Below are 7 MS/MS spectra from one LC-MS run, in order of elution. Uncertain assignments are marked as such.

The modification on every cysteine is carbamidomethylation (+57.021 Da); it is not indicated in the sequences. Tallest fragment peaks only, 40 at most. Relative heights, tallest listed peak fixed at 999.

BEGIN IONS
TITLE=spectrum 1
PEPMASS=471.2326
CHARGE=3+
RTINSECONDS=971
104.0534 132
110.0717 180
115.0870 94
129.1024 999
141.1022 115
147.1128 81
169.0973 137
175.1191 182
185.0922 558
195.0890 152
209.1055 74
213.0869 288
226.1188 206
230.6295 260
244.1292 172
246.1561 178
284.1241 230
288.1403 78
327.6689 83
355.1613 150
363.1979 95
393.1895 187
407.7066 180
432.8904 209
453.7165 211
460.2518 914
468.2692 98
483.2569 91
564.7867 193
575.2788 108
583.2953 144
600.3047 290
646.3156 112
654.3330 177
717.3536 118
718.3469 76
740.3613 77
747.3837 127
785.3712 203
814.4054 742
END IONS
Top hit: none found

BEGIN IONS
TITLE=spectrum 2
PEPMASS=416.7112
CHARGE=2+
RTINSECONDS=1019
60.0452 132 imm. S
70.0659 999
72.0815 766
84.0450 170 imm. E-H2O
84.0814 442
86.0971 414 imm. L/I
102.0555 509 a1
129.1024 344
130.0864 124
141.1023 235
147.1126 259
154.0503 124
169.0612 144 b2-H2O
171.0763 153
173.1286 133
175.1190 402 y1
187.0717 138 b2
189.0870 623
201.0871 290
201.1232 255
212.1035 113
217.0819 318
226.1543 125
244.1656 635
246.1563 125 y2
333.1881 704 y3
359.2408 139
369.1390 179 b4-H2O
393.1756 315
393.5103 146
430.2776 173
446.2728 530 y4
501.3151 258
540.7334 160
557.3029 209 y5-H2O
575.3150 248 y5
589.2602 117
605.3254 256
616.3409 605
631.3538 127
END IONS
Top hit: EGAELSAR [95%]
Modified residues: none
Elemental formula: C33H57N11O14
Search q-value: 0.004

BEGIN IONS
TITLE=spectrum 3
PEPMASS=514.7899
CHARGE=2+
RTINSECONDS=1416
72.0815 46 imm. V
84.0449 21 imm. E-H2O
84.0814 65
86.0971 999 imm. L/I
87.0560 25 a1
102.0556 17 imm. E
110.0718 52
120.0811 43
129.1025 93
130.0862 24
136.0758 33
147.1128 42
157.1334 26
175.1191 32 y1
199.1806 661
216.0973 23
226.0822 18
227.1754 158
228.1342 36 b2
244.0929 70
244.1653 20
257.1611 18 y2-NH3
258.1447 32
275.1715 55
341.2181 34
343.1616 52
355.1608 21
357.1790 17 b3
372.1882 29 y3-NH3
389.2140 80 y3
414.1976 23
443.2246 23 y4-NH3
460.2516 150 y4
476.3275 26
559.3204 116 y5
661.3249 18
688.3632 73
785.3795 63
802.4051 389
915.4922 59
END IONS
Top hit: NIELVADVR [85%]
Modified residues: none
Elemental formula: C44H77N13O15
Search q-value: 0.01

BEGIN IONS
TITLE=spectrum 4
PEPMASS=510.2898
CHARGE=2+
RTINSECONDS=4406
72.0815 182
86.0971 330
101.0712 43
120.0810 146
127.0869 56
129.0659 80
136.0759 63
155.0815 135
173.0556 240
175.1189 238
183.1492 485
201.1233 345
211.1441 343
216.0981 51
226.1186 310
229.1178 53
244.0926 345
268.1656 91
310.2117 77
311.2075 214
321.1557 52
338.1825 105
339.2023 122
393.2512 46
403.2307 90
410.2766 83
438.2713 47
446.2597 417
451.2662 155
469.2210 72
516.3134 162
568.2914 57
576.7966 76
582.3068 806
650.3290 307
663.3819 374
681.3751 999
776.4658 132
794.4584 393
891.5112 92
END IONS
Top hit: unassigned

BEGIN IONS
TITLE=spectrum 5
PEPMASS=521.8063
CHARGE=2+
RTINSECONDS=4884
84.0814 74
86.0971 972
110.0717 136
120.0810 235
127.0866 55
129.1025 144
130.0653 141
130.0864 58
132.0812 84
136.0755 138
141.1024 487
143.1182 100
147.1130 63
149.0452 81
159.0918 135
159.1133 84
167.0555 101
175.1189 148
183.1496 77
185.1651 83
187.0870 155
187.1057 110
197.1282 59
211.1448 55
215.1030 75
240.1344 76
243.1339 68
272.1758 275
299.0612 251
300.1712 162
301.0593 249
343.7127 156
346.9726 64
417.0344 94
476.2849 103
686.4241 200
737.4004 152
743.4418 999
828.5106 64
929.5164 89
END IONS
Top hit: unidentified

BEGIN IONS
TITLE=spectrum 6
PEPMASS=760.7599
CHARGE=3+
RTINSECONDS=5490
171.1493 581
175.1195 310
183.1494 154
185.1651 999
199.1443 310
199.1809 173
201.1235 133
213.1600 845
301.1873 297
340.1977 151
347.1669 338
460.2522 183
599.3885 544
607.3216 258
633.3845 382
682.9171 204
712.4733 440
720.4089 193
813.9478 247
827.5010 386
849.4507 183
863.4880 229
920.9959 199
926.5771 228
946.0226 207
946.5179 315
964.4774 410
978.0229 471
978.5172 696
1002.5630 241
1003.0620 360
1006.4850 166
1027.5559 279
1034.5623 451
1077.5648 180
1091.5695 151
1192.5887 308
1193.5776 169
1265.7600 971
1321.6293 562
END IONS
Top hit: no peptide assigned

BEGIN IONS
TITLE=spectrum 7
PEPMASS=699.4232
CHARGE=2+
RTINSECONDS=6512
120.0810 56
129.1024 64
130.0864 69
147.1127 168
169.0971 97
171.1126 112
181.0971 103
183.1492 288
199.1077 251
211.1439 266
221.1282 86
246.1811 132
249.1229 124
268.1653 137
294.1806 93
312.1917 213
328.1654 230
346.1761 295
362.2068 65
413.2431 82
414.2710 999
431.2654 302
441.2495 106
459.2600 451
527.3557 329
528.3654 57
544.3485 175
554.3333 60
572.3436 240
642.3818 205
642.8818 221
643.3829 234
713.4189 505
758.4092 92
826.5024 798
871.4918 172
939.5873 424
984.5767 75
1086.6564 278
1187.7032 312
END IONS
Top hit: no reliable match

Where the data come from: The sample derives from Methylocystis hydrogenophila. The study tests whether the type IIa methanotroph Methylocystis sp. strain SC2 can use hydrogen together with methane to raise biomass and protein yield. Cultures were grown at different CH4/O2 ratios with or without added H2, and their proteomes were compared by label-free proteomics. Protease for the digest: trypsin. Source instrument: Q Exactive.